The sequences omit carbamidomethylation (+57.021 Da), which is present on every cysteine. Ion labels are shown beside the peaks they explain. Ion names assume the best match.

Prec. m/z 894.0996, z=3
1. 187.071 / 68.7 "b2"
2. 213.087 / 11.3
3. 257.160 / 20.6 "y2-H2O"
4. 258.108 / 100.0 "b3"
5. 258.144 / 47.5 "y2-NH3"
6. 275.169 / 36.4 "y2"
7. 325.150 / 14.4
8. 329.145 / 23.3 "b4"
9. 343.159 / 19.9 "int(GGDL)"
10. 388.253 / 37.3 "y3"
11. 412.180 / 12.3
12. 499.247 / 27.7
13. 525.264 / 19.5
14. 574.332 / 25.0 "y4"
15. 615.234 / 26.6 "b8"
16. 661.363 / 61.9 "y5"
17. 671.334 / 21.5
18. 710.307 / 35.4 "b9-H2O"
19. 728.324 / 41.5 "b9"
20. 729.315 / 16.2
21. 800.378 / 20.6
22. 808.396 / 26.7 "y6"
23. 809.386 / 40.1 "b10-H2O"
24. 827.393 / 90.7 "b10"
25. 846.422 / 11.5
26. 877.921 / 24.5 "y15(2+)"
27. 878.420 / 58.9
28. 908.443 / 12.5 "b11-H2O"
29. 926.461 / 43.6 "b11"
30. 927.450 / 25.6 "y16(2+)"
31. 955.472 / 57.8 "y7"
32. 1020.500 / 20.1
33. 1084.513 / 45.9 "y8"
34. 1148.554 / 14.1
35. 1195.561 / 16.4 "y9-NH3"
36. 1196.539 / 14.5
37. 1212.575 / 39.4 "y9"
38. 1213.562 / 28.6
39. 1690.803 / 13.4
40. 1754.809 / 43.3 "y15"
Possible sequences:
* DAAAGGGDLVVPSGTSLQEFM[+15.9949]SWIQK (confidence 0.99)
Mods: oxidation on M21
Molecular formula: C117H182N30O40S
Monoisotopic mass: 2679.2850 Da
Mass error: -3.0 ppm
Share of listed intensity explained: 77%
Bond coverage: 15 of 25
Protein match: Dynein heavy chain, cytoplasmic (SMACR_00761, A0A8S9A2I0)
Position in protein: 4289-4314
Order not shown by the fragments: D1-A2, G5-D8, P12-L17, Q25-K26

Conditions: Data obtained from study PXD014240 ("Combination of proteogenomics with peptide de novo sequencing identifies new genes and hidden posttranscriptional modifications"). In terms of species, the sample is from Sordaria macrospora. Sample details: strain: R19027 (wild type); genotype: wild type; genome: PRJNA391581; material: mycelium; time: 7 days; medium: BMM liquid medium; method: trypsin digestion, pH 8. Proteins were cut into peptides with trypsin.